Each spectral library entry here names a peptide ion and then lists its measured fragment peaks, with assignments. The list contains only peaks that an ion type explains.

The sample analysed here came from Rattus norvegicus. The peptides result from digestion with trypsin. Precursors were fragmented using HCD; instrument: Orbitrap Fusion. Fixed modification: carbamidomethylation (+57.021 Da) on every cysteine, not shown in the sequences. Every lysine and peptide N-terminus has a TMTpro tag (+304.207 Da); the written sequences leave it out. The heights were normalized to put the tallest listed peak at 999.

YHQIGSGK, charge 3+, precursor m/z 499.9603
* 136.076;19 "Imm-Y"
* 145.061;13 "GS internal"
* 266.125;72 "HQ internal"
* 303.172;149 "b2^2"
* 305.215;155 "cleaved tag"
* 317.696;29 "y4-H2O^2"
* 367.201;280 "b3^2"
* 438.267;15 "y6-H2O^2"
* 440.283;258 "a1"
* 451.320;98 "y1"
* 468.278;999 "b1"
* 508.342;176 "y2"
* 577.342;273 "a2"
* 595.374;82 "y3"
* 605.337;585 "b2"
* 634.385;34 "y4-H2O"
* 652.395;333 "y4"
* 705.401;19 "a3"
* 733.395;35 "b3"
* 765.479;74 "y5"
Conf.: 0.99

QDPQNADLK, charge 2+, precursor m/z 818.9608
* 226.118;43 "PQ internal"
* 305.215;340 "cleaved tag"
* 340.162;62 "PQN internal"
* 405.279;72 "a1"
* 433.273;392 "b1"
* 451.320;564 "y1"
* 526.226;98 "PQNAD internal"
* 548.301;999 "b2"
* 564.404;424 "y2"
* 679.431;55 "y3"
* 773.415;42 "b4"
* 864.511;141 "y5"
* 1073.517;145 "b7"
* 1089.624;247 "y7"
* 1186.600;48 "b8"
Conf.: 0.99